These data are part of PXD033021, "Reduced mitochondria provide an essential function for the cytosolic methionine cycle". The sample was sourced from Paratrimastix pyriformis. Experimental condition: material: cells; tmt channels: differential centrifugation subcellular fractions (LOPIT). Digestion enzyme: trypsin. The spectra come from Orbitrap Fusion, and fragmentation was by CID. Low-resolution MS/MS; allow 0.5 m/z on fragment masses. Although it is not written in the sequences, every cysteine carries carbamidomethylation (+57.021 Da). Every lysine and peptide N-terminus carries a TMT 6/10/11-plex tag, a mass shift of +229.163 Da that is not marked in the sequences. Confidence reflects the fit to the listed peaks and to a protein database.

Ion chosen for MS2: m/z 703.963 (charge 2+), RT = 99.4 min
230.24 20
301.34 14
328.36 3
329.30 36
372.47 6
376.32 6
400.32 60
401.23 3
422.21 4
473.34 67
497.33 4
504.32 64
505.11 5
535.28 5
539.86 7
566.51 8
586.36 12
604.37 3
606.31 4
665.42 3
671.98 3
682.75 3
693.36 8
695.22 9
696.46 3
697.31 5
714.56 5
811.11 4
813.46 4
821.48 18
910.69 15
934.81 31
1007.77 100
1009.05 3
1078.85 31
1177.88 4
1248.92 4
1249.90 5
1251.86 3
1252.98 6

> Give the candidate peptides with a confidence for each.
VAPPVQLPK
How sure: high, 99%

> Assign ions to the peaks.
{"y1+ +K": 376.32, "y2+ +P": 473.34, "y3+ +L": 586.36, "y4+ +Q": 714.56, "y5+ +V": 813.46, "y6+ +P": 910.69, "y7+ +P": 1007.77, "y7++": 504.32, "y8+ +A": 1078.85, "y8++": 539.86, "b1+ +V": 329.30, "b2+ +A": 400.32, "b3+ +P": 497.33, "b5+ +PV": 693.36, "b6+ +Q": 821.48, "b7+ +L": 934.81, "a1+": 301.34, "a2+": 372.47, "a4+": 566.51, "a5+": 665.42, "precursor-H2O++": 695.22, "b2+ iso1": 401.23}

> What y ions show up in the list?
y1, y2, y3, y4, y5, y6, y7 and y8.

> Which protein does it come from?
Uncharacterized protein (PAPYR_2952, A0ABQ8UNG4), residues 758 to 766 (not unique: other genes encoding it, 1).

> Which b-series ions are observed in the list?
b1, b2, b3, b5, b6 and b7.